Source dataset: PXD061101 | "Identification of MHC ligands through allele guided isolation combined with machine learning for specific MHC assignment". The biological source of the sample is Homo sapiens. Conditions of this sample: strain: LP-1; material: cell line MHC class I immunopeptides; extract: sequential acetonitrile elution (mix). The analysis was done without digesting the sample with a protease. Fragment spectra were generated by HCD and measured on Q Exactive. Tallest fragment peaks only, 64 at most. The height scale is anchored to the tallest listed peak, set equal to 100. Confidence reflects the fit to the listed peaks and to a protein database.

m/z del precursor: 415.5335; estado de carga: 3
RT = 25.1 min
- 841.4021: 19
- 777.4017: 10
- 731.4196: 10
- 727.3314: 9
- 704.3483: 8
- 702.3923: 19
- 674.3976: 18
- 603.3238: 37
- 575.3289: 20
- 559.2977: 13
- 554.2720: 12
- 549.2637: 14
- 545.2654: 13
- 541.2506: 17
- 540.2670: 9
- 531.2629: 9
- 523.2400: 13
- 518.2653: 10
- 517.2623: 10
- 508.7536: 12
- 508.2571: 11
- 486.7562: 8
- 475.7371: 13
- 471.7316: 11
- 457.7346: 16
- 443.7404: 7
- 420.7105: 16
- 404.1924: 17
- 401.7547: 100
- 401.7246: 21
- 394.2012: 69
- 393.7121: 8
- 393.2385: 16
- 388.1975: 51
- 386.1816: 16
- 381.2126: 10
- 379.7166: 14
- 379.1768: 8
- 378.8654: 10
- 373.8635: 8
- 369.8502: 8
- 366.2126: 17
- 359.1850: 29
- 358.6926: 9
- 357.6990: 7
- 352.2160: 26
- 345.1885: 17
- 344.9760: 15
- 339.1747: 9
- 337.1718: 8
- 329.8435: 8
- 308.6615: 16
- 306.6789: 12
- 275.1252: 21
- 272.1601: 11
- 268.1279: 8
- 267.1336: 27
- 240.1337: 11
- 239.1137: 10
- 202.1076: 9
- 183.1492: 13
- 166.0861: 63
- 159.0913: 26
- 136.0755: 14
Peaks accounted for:
y1 +F 166.09
y2 +T 267.13
y3 +H 404.19
y4 +H 541.25
y5 +W 727.33
y6(2+) +I 420.71
b4 518.27
b5 +W 704.35
b6 +H 841.40
y3-H2O 386.18
y4-H2O 523.24
b6-CH4SO 777.40
precursor-CH4SO(3+) 394.20
Imm-W 159.09
Candidates:
1. M(ox)EKIWHHTF, very high
Modified residues: oxidation on M1 | Formula: C58H81N15O14S | Monoisotopic mass: 1243.5808 Da | Mass error: -1.7 ppm | Precursor neutral mass: 1243.579 Da | Residues whose order the peaks leave open: M1-K3